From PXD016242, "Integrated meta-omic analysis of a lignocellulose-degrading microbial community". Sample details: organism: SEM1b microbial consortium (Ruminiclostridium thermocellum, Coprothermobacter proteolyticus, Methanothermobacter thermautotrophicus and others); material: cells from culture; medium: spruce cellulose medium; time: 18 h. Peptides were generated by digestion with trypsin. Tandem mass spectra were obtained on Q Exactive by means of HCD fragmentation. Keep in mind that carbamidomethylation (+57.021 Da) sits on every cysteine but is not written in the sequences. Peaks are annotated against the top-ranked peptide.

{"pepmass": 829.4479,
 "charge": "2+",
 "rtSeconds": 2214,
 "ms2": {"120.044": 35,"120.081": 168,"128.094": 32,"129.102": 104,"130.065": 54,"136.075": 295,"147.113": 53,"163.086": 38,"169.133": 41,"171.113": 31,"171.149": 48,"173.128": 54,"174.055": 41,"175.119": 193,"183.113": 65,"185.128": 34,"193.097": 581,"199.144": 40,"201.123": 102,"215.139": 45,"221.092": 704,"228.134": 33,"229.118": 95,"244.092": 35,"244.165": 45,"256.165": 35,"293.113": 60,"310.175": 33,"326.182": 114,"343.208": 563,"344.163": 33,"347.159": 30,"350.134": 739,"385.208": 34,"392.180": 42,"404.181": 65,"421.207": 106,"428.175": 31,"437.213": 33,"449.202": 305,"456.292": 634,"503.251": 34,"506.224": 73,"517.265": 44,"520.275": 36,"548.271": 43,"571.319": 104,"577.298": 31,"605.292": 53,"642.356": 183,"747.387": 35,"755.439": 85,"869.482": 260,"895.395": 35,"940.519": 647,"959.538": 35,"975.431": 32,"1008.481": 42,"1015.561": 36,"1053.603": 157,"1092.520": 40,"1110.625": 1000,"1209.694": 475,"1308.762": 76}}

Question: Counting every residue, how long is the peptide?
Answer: Its length is 16 residues.

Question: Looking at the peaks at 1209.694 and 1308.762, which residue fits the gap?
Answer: The spacing of 99.068 matches valine (V), whose residue mass is 99.068.

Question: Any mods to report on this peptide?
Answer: None to report.

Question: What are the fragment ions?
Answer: 175.119 y1, 343.208 y3, 456.292 y4, 571.319 y5, 642.356 y6, 755.439 y7, 869.482 y8, 940.519 y9, 1053.603 y10, 1110.625 y11, 1209.694 y12, 1308.762 y13, 221.092 b2, 350.134 b3, 449.202 b4, 548.271 b5, 605.292 b6, 326.182 y3-NH3, 193.097 a2, 421.207 a4, 520.275 a5, 577.298 a6, 171.113 internal GI, 171.149 internal VV-CO, 185.128 internal IA, 199.144 internal VV, 201.123 internal EV-CO, 228.134 internal NL, 229.118 internal EV, 256.165 internal VVG, 293.113 internal YE, 385.208 internal EVVG, 392.180 internal YEV, 136.075 immonium Y

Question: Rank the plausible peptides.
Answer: GYEVVGIANLADIPAR
Confidence: 0.99
Not ruled out: none in contention

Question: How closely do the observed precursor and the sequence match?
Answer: Using the theoretical m/z of 829.4490, one obtains an error of -1.4 ppm.